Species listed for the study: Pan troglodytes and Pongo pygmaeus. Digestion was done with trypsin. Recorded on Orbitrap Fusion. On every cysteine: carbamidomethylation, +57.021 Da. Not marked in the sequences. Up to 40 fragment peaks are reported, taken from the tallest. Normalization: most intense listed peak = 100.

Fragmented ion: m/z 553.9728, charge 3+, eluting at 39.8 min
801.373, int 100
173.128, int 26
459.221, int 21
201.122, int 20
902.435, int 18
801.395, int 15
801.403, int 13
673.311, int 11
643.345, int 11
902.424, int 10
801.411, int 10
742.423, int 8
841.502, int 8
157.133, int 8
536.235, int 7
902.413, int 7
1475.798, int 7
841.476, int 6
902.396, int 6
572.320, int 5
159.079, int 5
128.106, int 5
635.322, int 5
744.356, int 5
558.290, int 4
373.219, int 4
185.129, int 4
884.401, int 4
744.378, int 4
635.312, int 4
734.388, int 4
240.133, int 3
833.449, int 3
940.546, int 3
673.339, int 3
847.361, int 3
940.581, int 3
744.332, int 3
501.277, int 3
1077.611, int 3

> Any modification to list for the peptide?
No, none.

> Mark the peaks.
[(373.219, "y3+"), (501.277, "y4+"), (572.320, "y5+"), (643.345, "y6+"), (742.423, "y7+"), (841.476, "y8+"), (940.546, "y9+"), (1077.611, "y10+"), (1475.798, "y14+"), (185.129, "b2+"), (801.411, "b8-H2O+"), (734.388, "b15-H2O++"), (157.133, "a2+")]

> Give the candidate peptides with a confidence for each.
ALPAETHVVVAAQPTR
Est. probability: 0.99

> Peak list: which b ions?
b2.

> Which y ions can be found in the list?
y3, y4, y5, y6, y7, y8, y9, y10 and y14.